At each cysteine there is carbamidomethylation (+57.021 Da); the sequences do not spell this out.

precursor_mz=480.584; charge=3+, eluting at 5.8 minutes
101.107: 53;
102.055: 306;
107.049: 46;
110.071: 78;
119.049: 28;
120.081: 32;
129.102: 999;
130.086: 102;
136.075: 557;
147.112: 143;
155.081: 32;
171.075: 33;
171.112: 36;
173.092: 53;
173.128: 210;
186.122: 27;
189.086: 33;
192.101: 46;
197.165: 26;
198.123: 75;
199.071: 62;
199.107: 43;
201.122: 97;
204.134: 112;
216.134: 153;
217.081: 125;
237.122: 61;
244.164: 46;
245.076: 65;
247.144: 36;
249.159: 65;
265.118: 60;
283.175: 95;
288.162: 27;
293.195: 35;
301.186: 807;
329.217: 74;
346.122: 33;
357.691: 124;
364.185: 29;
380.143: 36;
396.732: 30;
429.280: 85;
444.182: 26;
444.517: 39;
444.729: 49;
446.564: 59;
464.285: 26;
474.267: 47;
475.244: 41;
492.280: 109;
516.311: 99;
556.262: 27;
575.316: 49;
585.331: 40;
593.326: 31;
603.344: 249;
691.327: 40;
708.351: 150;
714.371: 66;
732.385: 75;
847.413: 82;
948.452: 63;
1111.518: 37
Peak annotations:
m/z 129.102: y1-H2O
m/z 301.186: y3
m/z 136.075: imm(Y)
m/z 102.055: imm(E)
m/z 603.344: y6
m/z 173.128: int. SL-CO
m/z 216.134: b2
m/z 708.351: b6
m/z 147.112: y1
m/z 217.081: int. TD
m/z 357.691: y7-H2O(2+)
m/z 204.134: y2
m/z 492.280: b4
m/z 130.086: y1-NH3
m/z 516.311: y5
m/z 201.122: int. SL
m/z 283.175: y3-H2O
m/z 429.280: y4
m/z 847.413: y8
m/z 198.123: b2-H2O
m/z 732.385: y7
m/z 329.217: b3
m/z 714.371: y7-H2O
m/z 245.076: int. DE
m/z 948.452: y9
m/z 199.071: int. TD-H2O
m/z 237.122: int. YT-CO
m/z 265.118: int. YT
m/z 101.107: a1
m/z 575.316: b5-H2O
m/z 474.267: b4-H2O
m/z 199.107: b2-NH3
m/z 585.331: y6-H2O
m/z 691.327: b6-NH3
m/z 1111.518: y10
m/z 380.143: int. YTD
m/z 189.086: int. TD-CO
m/z 346.122: int. TDE
m/z 155.081: int. PG
m/z 593.326: b5
m/z 364.185: int. SLY
m/z 186.122: y2-H2O
m/z 556.262: y10(2+)
m/z 288.162: b5-H2O(2+)
m/z 464.285: a4
Ranked matches:
- KSLYTDESSKPGK	0.99
Bonds covered: 11 of 12
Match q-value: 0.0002
Species: Homo sapiens
Observed mass: 1438.730 Da

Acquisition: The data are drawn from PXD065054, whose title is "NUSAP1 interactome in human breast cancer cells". In terms of species, the sample is from Homo sapiens. The peptides result from digestion with trypsin. Instrument used: Q Exactive HF. Fragmentation used: HCD.